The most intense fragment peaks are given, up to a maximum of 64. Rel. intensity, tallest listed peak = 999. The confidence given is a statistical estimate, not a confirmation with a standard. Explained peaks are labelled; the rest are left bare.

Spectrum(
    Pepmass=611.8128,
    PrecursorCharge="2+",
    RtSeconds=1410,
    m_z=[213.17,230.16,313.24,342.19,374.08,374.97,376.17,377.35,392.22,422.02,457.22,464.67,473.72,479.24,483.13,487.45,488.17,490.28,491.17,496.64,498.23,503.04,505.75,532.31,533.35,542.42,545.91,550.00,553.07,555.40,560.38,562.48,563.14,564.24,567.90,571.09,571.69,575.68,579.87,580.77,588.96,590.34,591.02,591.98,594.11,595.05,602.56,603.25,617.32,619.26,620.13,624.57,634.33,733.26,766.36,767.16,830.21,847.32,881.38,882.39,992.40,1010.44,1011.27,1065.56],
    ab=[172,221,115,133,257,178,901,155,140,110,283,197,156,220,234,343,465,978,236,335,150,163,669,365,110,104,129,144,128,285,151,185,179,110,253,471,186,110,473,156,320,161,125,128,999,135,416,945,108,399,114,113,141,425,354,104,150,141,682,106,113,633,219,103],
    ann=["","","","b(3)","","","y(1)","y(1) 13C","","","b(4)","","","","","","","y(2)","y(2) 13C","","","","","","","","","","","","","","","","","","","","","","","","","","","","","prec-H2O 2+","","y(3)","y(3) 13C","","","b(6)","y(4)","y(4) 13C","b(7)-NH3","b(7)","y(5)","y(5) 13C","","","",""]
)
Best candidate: (ac)-LSVDM(ox)ENK(tmt) (confidence 99%)
Molecular formula: C48[13C]4H88N11[15N]O19S
Share of listed intensity explained: 35%
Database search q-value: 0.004
Organism: Homo sapiens
Measured neutral mass: 1221.611 Da

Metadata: Source species: Homo sapiens. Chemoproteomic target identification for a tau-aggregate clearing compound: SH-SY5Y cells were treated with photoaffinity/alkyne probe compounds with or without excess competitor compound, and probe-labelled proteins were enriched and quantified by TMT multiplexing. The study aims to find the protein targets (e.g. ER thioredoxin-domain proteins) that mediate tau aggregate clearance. Sample details: strain: SH-SY5Y; material: cell lysate; extract: streptavidin enrichment of probe-labelled proteins. Protease: trypsin. Peptides were fragmented with CID and the spectra were recorded on Orbitrap Fusion Lumos. Expect fragment mass errors of up to 0.5 m/z.